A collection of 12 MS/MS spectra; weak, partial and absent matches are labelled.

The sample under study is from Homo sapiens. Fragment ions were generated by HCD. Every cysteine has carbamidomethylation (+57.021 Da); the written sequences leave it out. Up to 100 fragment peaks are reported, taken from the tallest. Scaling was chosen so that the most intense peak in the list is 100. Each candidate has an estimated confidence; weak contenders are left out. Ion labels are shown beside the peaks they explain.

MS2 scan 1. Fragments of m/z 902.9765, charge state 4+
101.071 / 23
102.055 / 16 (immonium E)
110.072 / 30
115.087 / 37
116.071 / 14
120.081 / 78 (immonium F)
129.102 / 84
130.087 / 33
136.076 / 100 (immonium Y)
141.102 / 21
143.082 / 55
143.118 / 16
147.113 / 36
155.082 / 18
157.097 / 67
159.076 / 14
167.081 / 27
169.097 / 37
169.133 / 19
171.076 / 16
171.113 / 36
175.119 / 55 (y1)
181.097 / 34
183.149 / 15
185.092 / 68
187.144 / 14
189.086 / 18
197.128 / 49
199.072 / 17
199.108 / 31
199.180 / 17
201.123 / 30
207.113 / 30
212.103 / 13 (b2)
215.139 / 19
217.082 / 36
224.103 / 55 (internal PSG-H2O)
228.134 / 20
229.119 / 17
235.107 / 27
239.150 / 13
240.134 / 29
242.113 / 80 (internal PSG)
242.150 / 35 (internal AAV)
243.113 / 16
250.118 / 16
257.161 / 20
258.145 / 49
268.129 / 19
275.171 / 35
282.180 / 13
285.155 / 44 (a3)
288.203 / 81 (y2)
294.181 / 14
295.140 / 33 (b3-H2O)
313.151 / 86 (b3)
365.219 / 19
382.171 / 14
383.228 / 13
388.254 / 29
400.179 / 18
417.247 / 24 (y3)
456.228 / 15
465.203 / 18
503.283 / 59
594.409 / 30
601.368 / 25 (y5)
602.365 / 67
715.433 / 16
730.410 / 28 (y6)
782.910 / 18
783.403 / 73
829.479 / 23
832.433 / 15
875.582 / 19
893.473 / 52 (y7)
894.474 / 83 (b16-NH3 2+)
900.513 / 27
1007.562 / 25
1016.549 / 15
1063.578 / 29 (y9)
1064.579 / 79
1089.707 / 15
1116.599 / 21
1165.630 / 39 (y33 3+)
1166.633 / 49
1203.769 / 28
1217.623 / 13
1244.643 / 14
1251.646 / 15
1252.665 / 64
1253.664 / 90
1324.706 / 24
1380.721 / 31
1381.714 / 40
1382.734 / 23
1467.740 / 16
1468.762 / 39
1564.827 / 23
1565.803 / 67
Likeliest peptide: NPTVEVDLFTSKGLFRAAVPSGASTGIYEALELR 0.90
Intensity explained: 28%

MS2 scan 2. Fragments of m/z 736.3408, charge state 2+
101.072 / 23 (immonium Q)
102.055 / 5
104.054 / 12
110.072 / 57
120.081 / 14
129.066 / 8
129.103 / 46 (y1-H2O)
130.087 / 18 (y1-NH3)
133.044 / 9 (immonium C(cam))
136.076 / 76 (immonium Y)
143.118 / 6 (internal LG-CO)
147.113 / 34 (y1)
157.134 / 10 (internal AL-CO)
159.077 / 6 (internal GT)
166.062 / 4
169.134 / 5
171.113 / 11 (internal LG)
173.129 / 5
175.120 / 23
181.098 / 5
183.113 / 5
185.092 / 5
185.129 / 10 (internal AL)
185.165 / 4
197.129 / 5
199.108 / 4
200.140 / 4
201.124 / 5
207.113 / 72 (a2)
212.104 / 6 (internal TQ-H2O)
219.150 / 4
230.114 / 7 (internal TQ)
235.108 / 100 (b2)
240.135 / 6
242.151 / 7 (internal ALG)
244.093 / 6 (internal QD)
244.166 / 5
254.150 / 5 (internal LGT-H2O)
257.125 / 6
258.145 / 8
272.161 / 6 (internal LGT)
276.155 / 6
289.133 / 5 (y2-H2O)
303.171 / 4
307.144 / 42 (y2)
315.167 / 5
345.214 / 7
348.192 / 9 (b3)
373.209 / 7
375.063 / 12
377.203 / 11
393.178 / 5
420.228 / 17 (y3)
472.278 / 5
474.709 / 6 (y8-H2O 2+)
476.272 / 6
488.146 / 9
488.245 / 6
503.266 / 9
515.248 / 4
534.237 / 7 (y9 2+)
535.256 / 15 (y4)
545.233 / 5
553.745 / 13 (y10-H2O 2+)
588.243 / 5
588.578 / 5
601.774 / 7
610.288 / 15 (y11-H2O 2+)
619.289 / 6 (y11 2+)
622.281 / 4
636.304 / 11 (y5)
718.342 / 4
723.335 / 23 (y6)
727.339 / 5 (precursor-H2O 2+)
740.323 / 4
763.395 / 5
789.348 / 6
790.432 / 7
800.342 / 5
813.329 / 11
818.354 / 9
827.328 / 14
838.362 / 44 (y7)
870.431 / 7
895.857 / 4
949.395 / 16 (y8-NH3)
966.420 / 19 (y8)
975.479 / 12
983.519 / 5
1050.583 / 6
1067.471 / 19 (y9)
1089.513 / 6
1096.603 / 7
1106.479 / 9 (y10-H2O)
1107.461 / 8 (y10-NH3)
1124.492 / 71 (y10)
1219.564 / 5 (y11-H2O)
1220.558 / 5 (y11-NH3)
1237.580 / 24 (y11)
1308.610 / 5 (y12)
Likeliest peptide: YALGTQDSTDICK 0.99
Intensity explained: 66%

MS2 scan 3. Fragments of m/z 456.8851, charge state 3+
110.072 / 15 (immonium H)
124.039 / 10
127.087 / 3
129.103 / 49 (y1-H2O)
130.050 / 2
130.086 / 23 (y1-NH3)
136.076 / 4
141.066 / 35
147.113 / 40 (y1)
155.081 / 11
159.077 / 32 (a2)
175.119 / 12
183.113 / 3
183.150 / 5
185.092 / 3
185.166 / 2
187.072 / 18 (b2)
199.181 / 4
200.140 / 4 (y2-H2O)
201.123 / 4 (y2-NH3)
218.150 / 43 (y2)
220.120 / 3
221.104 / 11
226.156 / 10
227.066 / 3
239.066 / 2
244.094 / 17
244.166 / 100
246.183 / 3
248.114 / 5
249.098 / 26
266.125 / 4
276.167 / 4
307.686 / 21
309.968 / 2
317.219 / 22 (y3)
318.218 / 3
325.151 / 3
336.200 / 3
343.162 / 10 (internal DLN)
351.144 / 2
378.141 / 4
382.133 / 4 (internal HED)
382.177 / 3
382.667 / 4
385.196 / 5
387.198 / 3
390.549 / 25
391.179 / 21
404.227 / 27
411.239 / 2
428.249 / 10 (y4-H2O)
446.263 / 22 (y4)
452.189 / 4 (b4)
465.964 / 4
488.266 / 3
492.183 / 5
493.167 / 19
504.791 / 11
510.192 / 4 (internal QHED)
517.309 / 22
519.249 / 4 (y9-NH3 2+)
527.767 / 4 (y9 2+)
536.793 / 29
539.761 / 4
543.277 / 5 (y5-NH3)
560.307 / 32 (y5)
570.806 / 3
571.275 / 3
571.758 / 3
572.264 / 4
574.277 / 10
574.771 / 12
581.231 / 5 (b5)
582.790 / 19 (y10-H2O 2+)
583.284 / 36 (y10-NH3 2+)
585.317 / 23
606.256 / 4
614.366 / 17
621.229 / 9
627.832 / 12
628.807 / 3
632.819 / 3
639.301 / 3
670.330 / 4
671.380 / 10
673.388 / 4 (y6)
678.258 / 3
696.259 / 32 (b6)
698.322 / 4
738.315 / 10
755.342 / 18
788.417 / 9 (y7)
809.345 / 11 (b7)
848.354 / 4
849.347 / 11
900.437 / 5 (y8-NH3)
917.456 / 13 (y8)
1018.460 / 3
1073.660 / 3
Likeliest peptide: GEQHEDLNEVAK 0.99
Intensity explained: 41%

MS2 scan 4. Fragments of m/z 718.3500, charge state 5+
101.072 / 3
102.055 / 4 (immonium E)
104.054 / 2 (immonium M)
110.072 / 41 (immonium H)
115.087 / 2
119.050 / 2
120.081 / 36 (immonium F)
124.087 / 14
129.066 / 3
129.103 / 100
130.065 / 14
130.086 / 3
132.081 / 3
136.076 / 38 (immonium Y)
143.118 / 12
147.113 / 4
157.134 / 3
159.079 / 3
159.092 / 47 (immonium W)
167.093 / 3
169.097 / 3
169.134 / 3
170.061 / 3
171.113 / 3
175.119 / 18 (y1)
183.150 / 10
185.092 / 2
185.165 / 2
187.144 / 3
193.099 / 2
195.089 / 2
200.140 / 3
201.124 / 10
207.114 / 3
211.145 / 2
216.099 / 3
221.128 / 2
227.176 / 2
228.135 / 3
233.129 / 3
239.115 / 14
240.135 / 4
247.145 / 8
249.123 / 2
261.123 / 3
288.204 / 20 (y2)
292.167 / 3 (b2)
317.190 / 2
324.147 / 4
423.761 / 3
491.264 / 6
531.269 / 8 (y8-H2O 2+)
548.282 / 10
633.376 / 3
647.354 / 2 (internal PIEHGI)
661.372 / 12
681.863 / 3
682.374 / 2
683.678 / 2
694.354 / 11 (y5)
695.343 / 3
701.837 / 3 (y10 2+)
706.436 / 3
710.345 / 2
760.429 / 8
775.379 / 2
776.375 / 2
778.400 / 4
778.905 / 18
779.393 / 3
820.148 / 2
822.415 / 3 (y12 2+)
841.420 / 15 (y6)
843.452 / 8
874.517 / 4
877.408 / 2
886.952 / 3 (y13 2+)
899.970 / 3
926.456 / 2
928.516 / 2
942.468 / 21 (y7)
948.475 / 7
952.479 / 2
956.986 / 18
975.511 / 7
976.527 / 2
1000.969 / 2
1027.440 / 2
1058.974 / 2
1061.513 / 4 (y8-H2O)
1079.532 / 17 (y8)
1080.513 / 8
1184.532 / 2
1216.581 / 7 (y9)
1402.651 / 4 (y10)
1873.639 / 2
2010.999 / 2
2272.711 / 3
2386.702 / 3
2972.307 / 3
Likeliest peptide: KYPIEHGIVTNWDDM(ox)EKIWHHTFYNELR 0.90
Intensity explained: 41%

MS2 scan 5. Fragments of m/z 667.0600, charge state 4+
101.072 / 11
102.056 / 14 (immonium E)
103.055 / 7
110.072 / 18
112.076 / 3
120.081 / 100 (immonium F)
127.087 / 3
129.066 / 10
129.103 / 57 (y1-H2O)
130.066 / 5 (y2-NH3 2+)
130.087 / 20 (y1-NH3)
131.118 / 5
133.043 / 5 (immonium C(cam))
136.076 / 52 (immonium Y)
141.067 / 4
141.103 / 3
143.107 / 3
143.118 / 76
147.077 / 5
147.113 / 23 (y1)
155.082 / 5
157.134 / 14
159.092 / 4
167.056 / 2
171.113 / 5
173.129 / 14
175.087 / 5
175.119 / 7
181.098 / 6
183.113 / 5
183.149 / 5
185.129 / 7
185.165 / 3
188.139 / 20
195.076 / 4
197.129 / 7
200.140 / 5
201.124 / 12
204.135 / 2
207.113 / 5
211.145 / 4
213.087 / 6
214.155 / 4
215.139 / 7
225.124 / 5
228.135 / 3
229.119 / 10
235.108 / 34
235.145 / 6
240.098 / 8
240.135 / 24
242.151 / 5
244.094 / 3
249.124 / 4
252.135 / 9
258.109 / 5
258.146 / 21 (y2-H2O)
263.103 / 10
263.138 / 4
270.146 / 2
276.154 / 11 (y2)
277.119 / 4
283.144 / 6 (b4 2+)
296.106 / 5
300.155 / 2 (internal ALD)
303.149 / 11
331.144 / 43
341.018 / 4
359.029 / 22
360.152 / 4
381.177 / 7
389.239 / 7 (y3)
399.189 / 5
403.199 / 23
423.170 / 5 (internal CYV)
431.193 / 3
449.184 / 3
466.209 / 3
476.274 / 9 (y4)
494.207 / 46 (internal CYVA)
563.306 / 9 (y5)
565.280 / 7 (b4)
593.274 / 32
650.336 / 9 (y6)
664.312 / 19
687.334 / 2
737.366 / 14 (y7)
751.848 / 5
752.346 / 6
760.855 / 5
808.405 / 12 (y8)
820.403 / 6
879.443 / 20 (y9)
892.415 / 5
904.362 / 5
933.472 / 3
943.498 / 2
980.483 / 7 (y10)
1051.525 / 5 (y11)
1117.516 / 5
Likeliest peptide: KLCYVALDFEN(deam)EMATAASSSSLEK 0.80 or KLCYVALDFENEMATAASSSSLEK via the M+1 peak 0.10
A deamidated peptide is hard to tell from a heavier isotope of the unmodified one.

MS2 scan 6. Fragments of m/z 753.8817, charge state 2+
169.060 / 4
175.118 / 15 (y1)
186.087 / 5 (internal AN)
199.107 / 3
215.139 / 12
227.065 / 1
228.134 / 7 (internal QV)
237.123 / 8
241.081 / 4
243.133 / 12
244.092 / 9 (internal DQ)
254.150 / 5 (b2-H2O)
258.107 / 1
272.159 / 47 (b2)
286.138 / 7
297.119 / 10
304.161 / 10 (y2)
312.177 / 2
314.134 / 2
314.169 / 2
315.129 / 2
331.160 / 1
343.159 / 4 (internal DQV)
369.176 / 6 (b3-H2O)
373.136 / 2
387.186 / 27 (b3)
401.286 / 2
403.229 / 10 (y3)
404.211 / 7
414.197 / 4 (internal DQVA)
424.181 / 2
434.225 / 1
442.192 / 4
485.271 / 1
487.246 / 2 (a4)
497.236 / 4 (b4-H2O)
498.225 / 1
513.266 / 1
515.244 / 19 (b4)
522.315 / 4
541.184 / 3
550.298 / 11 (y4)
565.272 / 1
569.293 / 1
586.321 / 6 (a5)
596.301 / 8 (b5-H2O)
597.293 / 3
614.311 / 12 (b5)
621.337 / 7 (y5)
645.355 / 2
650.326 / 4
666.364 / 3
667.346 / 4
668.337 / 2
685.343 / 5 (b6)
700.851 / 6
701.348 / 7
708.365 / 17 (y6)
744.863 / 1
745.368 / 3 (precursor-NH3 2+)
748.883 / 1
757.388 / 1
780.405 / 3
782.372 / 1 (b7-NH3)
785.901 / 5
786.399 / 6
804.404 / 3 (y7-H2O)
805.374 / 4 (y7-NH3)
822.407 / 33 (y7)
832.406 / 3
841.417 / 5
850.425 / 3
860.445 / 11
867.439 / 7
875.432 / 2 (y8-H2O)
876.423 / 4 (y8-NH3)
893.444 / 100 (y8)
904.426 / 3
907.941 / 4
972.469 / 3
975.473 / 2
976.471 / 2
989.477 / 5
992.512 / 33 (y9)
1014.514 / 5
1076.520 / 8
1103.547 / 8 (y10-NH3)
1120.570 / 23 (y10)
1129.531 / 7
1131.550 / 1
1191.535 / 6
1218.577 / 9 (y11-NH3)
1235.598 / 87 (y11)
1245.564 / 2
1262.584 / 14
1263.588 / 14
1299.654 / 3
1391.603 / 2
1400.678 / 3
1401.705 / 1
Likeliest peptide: (ac)-TKDQVANSAFVER 0.98
Intensity explained: 68%

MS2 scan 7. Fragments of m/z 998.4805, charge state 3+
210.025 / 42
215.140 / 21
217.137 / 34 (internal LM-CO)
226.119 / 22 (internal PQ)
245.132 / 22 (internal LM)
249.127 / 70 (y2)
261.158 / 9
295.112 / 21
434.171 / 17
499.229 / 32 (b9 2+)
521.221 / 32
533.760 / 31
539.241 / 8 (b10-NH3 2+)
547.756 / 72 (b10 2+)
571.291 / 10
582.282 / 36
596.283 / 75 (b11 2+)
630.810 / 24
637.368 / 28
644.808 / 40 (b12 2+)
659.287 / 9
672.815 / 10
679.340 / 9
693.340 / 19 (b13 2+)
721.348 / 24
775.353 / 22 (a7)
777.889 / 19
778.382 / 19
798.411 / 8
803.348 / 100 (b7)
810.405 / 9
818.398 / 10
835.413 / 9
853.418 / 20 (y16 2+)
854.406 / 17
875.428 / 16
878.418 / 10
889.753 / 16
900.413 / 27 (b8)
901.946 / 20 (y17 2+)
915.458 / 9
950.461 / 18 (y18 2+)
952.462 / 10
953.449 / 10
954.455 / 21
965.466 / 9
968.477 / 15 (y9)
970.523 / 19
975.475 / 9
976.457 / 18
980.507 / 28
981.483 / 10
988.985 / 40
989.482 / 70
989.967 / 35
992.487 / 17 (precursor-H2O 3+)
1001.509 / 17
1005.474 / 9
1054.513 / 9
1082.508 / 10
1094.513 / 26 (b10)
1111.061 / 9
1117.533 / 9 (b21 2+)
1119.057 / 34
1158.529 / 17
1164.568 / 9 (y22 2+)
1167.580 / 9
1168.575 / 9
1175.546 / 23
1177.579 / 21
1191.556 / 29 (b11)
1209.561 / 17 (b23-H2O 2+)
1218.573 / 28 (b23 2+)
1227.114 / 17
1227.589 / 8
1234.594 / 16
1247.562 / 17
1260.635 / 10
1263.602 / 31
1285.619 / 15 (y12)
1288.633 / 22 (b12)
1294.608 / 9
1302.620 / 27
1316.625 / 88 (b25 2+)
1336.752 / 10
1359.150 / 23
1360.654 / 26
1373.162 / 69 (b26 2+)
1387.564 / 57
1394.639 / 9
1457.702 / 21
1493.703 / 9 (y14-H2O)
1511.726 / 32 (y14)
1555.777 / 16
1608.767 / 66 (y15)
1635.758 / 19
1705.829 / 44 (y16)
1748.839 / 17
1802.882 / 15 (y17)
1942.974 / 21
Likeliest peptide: YGPQYGHPPPPPPPPEYGPHADSPVLMV 0.99
Intensity explained: 47%

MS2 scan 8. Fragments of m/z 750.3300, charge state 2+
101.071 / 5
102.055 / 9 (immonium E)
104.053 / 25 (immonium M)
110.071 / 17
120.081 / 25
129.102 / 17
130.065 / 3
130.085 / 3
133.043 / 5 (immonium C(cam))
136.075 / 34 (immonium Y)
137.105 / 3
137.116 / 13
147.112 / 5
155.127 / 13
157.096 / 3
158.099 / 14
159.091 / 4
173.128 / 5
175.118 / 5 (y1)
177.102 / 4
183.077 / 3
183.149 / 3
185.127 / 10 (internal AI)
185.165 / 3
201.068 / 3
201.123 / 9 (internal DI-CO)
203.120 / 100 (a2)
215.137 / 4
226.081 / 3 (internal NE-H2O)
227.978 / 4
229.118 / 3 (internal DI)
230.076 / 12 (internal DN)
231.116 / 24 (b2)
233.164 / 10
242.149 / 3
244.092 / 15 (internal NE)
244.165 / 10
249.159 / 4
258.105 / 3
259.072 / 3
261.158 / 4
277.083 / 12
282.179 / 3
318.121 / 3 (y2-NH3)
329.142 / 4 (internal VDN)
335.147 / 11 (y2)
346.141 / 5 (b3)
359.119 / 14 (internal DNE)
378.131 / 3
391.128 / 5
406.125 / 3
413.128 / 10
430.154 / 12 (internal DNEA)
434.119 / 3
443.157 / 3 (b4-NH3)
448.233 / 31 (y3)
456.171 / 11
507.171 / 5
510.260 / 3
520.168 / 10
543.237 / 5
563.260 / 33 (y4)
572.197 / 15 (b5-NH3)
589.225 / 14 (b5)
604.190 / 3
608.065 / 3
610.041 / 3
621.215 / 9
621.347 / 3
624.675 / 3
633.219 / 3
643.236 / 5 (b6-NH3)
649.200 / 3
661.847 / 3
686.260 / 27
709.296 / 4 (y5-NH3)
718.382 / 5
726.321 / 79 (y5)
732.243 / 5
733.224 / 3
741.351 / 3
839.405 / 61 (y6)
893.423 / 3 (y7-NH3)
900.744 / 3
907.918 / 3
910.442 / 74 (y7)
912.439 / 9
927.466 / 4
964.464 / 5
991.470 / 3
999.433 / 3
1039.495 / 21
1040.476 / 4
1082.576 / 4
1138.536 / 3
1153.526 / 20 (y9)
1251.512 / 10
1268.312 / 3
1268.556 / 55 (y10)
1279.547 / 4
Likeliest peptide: MVDNEAIYDICR via the M+1 peak 0.90
Intensity explained: 63%

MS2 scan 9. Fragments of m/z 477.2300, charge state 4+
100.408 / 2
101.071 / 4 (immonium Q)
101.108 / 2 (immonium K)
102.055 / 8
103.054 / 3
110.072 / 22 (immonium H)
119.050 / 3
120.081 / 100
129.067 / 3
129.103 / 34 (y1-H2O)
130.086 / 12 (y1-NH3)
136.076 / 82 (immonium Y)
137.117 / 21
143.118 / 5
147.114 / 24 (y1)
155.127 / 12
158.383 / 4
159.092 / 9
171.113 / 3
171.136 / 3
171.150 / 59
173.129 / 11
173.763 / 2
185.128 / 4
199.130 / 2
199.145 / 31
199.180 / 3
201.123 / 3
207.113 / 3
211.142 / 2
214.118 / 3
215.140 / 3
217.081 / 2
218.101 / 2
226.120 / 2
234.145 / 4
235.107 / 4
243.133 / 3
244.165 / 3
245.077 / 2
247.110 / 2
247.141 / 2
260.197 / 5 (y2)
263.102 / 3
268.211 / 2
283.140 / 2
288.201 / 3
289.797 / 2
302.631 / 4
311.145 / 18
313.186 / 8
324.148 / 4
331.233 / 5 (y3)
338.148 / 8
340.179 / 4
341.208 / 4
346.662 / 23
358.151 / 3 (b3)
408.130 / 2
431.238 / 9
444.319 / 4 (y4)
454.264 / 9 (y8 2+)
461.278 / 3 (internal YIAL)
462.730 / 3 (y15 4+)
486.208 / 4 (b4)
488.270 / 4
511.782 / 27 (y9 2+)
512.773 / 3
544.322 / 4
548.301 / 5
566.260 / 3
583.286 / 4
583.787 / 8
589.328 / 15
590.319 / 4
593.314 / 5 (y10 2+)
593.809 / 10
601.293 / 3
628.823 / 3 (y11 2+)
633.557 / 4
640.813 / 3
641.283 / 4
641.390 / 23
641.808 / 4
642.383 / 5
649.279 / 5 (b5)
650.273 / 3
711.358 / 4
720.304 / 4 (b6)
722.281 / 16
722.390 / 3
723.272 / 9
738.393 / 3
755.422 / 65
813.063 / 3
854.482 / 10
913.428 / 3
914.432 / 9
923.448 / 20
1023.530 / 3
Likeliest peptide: GYHQYAYDGKDYIALK via the M+1 peak 0.90
Intensity explained: 28%

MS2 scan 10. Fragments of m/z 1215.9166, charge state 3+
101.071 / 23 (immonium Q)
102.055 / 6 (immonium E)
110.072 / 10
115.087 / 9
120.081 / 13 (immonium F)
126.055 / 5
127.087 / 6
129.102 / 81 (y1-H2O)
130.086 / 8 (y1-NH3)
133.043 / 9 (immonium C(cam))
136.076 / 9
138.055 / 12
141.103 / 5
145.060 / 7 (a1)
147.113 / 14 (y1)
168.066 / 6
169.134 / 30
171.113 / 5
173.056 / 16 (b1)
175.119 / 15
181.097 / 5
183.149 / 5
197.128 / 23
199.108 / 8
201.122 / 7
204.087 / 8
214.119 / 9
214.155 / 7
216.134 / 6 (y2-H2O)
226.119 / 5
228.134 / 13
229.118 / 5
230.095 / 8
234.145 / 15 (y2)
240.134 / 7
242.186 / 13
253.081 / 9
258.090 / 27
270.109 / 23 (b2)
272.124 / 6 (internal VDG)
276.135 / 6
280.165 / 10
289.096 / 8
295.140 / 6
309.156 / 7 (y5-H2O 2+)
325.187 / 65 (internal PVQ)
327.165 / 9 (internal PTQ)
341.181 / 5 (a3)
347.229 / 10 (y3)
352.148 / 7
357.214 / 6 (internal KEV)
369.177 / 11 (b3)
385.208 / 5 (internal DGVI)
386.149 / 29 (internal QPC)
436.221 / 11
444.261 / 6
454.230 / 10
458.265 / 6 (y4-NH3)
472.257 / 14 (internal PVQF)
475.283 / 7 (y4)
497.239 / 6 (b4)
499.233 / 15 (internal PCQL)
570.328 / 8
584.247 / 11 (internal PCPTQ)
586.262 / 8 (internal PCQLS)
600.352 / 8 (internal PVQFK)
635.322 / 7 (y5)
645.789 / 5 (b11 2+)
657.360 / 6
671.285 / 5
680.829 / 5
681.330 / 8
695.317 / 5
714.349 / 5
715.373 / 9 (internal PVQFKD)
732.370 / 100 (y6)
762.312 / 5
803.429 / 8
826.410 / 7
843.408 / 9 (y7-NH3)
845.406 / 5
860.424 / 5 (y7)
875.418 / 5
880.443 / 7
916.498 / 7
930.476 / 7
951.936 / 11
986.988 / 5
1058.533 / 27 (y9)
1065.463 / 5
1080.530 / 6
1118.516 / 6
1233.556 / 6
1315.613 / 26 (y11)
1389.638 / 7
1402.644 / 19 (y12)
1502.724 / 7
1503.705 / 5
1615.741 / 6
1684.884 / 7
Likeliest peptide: (carb)-EPVQFKDCGSVDGVIKEVNVSPCPTQPCQLSK 0.99
Intensity explained: 57%

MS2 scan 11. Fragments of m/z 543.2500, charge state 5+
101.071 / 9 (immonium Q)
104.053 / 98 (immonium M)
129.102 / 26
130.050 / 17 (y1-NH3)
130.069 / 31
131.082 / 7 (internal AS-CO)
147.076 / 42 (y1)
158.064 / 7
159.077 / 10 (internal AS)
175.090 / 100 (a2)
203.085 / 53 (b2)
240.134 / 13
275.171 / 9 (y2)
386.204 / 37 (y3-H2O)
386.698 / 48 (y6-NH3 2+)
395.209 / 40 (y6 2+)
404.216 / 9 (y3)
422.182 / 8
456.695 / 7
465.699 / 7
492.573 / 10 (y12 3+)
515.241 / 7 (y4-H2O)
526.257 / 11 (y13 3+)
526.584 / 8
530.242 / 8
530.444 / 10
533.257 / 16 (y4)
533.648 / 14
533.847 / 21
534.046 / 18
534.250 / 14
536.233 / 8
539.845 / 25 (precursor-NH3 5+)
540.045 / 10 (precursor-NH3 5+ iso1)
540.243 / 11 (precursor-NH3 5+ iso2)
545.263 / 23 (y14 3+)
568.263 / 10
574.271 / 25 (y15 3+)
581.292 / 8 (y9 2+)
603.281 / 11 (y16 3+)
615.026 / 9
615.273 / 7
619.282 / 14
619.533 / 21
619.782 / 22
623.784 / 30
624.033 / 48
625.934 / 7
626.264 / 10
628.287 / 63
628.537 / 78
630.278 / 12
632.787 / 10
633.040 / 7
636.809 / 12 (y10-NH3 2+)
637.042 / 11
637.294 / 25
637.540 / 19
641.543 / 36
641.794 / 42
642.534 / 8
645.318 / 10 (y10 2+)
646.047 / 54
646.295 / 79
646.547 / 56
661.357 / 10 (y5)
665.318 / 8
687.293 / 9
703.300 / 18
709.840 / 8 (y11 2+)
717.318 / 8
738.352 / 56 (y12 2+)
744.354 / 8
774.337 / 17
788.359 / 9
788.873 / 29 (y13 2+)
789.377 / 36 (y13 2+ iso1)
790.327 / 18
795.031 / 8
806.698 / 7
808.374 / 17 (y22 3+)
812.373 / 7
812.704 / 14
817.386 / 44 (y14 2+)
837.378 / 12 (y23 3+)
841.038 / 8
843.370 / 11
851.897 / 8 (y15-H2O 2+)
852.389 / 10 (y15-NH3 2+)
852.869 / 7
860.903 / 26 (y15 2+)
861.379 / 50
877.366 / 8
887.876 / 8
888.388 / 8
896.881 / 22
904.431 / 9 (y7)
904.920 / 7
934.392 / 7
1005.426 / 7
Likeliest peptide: MASEREGSGSSGTGEQKEDQKEEKQ 0.99
Intensity explained: 45%

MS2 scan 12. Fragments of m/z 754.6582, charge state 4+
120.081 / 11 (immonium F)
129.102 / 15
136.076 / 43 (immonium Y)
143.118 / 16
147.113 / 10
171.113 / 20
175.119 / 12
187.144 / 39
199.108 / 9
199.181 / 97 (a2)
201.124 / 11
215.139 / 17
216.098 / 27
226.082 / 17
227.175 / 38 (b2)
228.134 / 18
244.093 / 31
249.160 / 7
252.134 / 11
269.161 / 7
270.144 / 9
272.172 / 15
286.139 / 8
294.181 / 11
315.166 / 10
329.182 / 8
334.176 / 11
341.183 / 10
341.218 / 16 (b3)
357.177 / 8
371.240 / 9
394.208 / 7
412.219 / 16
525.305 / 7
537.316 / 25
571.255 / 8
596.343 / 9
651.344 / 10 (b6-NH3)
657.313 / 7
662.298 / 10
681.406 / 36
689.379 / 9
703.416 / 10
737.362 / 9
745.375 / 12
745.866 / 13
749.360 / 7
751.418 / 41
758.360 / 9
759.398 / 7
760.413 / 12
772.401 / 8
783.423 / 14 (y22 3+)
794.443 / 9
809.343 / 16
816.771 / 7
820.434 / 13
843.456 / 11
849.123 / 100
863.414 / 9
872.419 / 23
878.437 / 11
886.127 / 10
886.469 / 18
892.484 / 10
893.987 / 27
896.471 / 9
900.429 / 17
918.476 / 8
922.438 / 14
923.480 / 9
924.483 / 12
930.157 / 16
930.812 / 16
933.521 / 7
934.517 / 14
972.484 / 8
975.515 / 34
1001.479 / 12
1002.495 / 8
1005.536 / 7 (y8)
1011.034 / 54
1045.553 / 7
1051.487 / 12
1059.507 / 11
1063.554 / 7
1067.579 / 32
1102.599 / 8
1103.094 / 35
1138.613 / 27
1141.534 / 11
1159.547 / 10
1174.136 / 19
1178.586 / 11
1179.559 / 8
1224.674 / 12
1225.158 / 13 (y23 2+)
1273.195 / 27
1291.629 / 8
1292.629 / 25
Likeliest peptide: IINEPTAAAIAYGLDRRGAGERNVLIFD 0.60